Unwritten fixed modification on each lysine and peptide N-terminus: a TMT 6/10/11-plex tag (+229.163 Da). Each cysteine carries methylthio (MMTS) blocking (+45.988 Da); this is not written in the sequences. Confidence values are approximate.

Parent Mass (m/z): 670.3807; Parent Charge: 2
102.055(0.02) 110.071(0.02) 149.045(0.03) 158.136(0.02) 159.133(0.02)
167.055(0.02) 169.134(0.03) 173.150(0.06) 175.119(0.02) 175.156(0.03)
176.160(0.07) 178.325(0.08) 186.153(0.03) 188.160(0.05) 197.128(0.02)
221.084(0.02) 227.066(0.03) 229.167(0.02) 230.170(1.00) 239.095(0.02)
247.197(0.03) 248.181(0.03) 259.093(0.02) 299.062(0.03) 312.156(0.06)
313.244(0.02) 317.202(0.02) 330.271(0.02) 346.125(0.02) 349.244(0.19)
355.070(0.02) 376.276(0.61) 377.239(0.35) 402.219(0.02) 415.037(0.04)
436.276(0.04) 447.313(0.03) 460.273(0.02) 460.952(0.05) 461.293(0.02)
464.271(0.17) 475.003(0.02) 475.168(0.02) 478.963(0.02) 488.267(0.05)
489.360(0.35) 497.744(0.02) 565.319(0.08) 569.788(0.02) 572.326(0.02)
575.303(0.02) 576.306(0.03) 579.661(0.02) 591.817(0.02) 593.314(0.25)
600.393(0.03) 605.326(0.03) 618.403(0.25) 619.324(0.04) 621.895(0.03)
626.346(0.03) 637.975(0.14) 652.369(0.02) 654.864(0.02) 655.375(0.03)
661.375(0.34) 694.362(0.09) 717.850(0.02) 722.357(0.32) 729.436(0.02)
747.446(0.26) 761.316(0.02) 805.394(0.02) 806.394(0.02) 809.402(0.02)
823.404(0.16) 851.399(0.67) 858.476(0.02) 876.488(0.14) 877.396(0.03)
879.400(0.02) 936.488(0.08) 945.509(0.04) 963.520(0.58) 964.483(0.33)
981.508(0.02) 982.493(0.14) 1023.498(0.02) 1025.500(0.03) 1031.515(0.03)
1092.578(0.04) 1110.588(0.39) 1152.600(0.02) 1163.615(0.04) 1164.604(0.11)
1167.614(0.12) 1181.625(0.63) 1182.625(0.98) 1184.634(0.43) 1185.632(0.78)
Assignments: whole tag = 230.17, b5 = 851.40, y1 = 376.28, y6 = 963.52, b1 = 377.24, y2 = 489.36, parent-H2O++ = 661.38, b6 = 964.48, b4 = 722.36, y4 = 747.45, y3 = 618.40, b3 = 593.31, a1 = 349.24, b2 = 464.27, a5 = 823.40, y5 = 876.49, a4 = 694.36, a3 = 565.32, a6 = 936.49, a2 = 436.28, y6-H2O = 945.51, y3-H2O = 600.39, int SQ(deam)EE = 475.17, y4-H2O = 729.44, y5-H2O = 858.48, int SQ(deam)E = 346.13, b3-H2O = 575.30, imm. E = 102.06, int Q(deam)E = 259.09
Suggested sequence: FSQ(deam)EEIK (85%); FSEEELK (10%)
Formula: C55[13C]8H100N10[15N]2O19
Precursor mass error: +2.4 ppm
Explained intensity: 54%
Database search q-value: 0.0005
Measured neutral mass: 1338.747 Da
Order not fixed by the main ion series: none

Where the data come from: The origin of the sample is Mus musculus. Sample conditions: strain: C57BL/6J; material: quadriceps muscle; extract: TiO2 phosphopeptide enrichment (acetyl-lysine flow-through); sex: male; mixed groups: young, aged, aged + Corylin, pooled reference. The digest was prepared with trypsin. What were the spectra measured on? Orbitrap Fusion Lumos.